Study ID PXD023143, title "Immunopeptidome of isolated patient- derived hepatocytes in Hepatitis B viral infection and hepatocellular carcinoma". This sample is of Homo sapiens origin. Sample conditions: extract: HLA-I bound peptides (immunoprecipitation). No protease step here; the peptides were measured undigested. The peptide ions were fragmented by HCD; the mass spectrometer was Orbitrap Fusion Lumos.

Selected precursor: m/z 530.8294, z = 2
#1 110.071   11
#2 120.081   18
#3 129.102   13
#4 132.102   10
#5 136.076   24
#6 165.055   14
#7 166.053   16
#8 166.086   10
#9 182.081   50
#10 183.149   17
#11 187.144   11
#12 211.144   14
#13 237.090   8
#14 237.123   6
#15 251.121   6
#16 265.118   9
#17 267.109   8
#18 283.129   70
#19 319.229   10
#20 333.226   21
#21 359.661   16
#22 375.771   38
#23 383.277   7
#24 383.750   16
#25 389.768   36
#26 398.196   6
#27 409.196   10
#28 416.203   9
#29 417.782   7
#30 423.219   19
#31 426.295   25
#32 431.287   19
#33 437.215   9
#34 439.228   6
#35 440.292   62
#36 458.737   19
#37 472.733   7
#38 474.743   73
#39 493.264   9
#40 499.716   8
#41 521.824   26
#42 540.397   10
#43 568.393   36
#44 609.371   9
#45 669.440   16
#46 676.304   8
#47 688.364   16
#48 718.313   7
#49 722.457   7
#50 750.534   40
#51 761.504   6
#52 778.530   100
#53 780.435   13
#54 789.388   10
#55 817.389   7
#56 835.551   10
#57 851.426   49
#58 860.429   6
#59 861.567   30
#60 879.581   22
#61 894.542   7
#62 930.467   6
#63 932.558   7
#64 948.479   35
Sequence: KLRGLPLTY
Estimated probability: 0.99
PTMs: none
Chemical formula: C50H85N13O12
Calculated mass: 1059.6441 Da
Mass error: +0.2 ppm
Share of listed intensity explained: 49%
Bond coverage: 5 of 8
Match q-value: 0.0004
Matched peaks: 182.081 [y1] | 283.129 [y2] | 493.264 [y4] | 932.558 [y8] | 568.393 [b5] | 333.226 [b6 2+] | 778.530 [b7] | 389.768 [b7 2+] | 879.581 [b8] | 440.292 [b8 2+] | 265.118 [y2-H2O] | 761.504 [b7-NH3] | 861.567 [b8-H2O] | 431.287 [b8-H2O 2+] | 540.397 [a5] | 750.534 [a7] | 521.824 [precursor-H2O 2+] | 183.149 [LP-CO internal] | 211.144 [LP internal] | 136.076 [Imm-Y]